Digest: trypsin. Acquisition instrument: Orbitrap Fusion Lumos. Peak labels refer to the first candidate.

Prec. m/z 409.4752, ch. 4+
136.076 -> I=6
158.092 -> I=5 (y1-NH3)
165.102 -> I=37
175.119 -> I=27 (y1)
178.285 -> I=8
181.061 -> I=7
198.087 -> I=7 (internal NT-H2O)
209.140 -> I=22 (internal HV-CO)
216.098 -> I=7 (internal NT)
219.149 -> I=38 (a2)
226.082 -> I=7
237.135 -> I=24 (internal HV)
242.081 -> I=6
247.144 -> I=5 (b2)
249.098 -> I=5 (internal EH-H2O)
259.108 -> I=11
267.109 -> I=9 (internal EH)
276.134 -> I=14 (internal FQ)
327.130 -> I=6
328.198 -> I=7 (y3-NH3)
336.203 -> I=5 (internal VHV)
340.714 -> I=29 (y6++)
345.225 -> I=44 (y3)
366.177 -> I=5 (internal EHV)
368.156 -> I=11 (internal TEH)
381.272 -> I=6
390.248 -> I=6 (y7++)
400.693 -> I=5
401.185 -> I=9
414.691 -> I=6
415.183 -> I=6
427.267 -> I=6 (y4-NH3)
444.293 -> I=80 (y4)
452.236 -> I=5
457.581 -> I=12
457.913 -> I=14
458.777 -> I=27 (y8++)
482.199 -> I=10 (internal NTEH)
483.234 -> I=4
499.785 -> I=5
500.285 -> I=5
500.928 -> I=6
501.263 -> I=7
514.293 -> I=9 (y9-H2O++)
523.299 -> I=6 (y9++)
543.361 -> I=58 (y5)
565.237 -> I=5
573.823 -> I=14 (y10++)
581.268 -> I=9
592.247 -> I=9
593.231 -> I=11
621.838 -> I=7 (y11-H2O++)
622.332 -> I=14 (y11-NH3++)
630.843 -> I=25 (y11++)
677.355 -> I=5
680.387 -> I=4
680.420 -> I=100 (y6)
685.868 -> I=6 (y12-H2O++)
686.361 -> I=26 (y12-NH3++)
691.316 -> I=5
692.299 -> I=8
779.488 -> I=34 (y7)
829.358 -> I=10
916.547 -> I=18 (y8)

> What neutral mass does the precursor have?
The m/z less the proton mass (1.00728), all multiplied by 4, is 1633.872 Da.

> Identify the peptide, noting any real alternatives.
* VFQNTEHVHVVGLR (0.99)

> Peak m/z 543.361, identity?
mz=543.361; ion=y5; description=the last 5 residues (VVGLR), charge 1+

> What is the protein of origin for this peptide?
Chromosome partition protein MukB (mukB, Q8XDG0), residues 1452 to 1465.

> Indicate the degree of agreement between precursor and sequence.
Using the theoretical m/z of 409.4745, one obtains an error of +1.7 ppm.